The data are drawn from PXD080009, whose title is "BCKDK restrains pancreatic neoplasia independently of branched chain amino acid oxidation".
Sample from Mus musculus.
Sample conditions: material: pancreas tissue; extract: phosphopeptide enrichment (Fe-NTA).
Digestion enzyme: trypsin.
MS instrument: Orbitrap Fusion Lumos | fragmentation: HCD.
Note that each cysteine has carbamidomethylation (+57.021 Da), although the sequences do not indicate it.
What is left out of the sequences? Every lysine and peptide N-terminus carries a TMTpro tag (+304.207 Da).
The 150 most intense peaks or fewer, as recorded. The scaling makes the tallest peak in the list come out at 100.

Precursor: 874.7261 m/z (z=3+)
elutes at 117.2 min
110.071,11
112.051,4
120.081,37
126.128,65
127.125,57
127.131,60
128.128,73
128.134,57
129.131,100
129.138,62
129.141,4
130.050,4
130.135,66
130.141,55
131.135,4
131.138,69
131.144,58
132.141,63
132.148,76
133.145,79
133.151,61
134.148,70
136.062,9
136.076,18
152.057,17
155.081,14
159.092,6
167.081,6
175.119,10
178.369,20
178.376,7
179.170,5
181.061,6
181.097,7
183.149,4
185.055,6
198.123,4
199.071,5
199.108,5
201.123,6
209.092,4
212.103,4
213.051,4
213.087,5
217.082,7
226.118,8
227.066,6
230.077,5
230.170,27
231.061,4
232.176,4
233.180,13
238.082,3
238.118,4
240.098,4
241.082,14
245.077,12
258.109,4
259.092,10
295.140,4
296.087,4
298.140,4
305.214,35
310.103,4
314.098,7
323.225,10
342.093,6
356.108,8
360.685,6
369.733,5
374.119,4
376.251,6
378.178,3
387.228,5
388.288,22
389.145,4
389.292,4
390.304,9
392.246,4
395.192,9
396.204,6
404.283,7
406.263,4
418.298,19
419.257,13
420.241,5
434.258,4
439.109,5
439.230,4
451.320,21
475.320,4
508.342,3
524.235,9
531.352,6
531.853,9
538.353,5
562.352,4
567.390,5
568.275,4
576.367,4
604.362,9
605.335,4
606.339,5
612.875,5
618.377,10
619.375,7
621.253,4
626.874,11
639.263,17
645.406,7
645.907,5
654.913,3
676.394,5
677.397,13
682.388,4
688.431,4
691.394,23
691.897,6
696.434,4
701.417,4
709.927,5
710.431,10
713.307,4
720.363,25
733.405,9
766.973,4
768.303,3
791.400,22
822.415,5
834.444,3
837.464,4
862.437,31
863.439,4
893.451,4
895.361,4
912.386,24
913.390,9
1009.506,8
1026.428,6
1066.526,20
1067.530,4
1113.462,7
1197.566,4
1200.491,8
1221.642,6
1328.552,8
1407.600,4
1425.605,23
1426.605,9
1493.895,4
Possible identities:
  NWDAAFGMPGASSNPCSETYR [99%]
Theoretical neutral mass: 2621.1600 Da | Intensity explained: 67% | Source protein: Carboxypeptidase A1 (Cpa1, Q7TPZ8) | Residues: 256-276 | Observed mass: 2621.156 Da | Order not fixed by the main ion series: G10-A11, P15-S17, T19-Y20
Marked peaks: reporter ion 129.131, reporter ion 133.145, reporter ion 132.148, reporter ion 128.128, reporter ion 134.148, reporter ion 131.138, reporter ion 130.135, reporter ion 126.128, reporter ion 132.141, reporter ion 129.138, reporter ion 133.151, reporter ion 127.131, reporter ion 131.144, reporter ion 128.134, reporter ion 127.125, reporter ion 130.141, Imm-F 120.081, tag ion 305.214, b5 862.437, b3 720.363, y7 912.386, y13 1425.605, b4 791.400, b7 1066.526, Imm-Y 136.076, b1 419.257, y1 175.119, y13 iso1 1426.605, y7 iso1 913.390, y12 1328.552, int PGA 226.118, b6 1009.506, y10 1200.491, y9 1113.462, Imm-W 159.092, y8 1026.428, y7-NH3 895.361, b2 605.335, reporter ion 129.141, y3 439.230, b5 iso1 863.439, b7 iso1 1067.530, int DAA 258.109, y4 568.275, reporter ion 131.135, b8 1197.566, y13-H2O 1407.600, y13 2+ 713.307, a5 834.444